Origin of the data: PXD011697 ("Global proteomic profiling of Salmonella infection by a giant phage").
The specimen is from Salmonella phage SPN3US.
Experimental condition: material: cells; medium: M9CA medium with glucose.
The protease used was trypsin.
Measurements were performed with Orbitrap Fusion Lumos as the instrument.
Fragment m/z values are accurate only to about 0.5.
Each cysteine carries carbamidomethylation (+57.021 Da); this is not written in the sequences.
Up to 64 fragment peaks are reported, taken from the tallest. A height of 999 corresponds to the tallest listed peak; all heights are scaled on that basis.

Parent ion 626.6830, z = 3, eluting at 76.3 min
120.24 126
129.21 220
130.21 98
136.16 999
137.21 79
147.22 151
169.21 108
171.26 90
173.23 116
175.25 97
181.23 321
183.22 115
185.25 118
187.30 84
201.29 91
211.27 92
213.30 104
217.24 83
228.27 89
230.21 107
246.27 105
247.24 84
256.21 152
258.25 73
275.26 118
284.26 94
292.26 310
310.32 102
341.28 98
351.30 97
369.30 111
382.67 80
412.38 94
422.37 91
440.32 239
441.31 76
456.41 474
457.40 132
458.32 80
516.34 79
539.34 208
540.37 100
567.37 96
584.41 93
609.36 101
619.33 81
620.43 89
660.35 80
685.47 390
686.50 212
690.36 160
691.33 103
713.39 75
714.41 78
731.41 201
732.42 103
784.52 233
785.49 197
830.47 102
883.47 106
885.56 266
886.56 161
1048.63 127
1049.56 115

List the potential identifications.
YQPASLAVYTVTQPIVK - 99%

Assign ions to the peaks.
imm(Y) at 136.16 | y4 at 456.41 | y6 at 685.47 | b2 at 292.26 | y8 at 885.56 | y7 at 784.52 | y6 iso1 at 686.50 | b7 at 731.41 | y8 iso1 at 886.56 | y1 at 147.22 | y4 iso1 at 457.40 | y9 at 1048.63 | y2 at 246.27 | b7 iso1 at 732.42 | b8 at 830.47 | y3-H2O at 341.28 | y5-NH3 at 567.37 | y5 at 584.41 | b6 at 660.35 | b7-NH3 at 714.41 | b7-H2O at 713.39

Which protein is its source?
Uncharacterized protein (SPN3US_0160, G5DEQ3), residues 145 to 161.